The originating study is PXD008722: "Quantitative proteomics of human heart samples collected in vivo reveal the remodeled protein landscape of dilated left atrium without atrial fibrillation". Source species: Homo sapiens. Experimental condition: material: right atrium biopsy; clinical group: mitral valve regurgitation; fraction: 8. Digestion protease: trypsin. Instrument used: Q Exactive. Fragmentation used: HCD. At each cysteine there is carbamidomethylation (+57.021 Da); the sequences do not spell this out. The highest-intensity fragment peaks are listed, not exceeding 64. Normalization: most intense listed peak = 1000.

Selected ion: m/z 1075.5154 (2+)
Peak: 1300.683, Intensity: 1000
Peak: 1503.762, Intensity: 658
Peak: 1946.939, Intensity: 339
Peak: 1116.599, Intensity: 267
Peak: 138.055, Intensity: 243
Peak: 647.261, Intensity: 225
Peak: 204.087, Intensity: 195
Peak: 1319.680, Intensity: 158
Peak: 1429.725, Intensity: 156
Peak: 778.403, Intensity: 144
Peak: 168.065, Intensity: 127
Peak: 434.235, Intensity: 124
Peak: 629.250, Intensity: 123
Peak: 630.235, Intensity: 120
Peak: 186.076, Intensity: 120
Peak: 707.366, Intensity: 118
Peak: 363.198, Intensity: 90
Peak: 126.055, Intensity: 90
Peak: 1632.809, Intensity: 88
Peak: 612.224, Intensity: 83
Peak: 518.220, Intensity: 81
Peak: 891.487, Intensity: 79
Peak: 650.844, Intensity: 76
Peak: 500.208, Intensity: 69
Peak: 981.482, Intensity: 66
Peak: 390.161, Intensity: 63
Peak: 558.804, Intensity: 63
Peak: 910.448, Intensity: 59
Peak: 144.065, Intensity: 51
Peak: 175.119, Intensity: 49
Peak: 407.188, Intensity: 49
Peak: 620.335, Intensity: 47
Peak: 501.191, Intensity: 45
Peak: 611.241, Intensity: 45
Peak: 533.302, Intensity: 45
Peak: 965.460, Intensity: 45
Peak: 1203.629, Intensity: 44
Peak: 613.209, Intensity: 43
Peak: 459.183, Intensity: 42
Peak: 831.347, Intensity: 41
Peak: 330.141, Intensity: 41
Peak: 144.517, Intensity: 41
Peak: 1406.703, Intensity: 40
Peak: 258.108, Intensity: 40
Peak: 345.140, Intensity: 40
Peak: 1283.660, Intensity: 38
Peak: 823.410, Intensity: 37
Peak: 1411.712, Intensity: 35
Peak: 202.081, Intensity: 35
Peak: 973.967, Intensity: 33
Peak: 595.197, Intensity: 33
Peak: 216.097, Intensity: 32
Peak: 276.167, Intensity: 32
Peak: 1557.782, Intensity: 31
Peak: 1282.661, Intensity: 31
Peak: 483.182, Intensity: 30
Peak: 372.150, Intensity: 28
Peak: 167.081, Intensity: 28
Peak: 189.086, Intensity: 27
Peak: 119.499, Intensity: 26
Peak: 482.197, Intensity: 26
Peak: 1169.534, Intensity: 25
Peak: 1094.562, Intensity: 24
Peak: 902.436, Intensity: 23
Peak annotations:
175.12 → y1
276.17 → y2
363.20 → y3
434.24 → y4
533.30 → y5
620.34 → y6
707.37 → y7
778.40 → y8
891.49 → y9
1116.60 → y11
558.80 → y11²⁺
1203.63 → y12
1300.68 → y13
650.84 → y13²⁺
1429.73 → y14
1557.78 → y15
189.09 → b2
390.16 → b4
518.22 → b5
647.26 → b6
831.35 → b8
1169.53 → b11
1282.66 → y13-H2O
1283.66 → y13-NH3
1411.71 → y14-H2O
372.15 → b4-H2O
500.21 → b5-H2O
501.19 → b5-NH3
629.25 → b6-H2O
630.24 → b6-NH3
138.06 → oxonium HexNAc fragment
144.07 → oxonium HexNAc fragment
168.07 → oxonium HexNAc-2H2O
186.08 → oxonium HexNAc-H2O
204.09 → oxonium HexNAc
973.97 → Y0²⁺
1946.94 → Y0
202.08 → internal SN
216.10 → internal SQ
258.11 → internal QE
330.14 → internal NSQ
345.14 → internal SQE
459.18 → internal NSQE
Peptide candidates:
1) TSNSQEPSPQLASSVASTR with O-linked sugar of composition HexNAc1 (+203.079 Da) (unlocalised) [strong]
Measured neutral mass: 2149.016 Da